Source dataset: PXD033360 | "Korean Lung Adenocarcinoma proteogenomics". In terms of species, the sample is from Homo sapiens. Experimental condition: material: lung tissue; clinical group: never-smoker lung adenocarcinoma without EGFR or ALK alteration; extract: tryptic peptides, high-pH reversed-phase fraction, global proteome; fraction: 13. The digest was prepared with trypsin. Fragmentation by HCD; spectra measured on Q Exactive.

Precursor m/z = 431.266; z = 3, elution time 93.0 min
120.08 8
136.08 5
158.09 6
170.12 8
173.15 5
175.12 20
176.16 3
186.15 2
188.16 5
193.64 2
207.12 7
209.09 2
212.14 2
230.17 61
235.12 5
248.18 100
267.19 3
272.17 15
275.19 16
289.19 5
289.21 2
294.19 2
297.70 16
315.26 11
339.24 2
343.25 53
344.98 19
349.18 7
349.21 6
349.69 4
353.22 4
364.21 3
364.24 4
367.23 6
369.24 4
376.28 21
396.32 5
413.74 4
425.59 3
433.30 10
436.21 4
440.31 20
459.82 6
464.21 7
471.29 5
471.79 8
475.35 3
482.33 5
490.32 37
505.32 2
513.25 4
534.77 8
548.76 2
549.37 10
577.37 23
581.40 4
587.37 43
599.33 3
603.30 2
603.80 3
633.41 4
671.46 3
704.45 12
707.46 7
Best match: (+229.16)-LPHQPGGK(+229.16)
Estimated confidence: 99%
PTMs: a TMT 6/10/11-plex tag on the N-terminus and a TMT 6/10/11-plex tag on K8 | Share of listed intensity explained: 44% | Bond coverage: 7 of 7 | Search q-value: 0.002 | Protein's organism: Homo sapiens
Ions assigned: [(230.17, "cleaved tag"), (289.19, "b3 2+"), (294.19, "y4 2+"), (315.26, "a1"), (343.25, "b1"), (353.22, "b4 2+"), (376.28, "y1"), (425.59, "prec-NH3 3+"), (433.30, "y2"), (440.31, "b2"), (490.32, "y3"), (549.37, "a3"), (577.37, "b3"), (587.37, "y4")]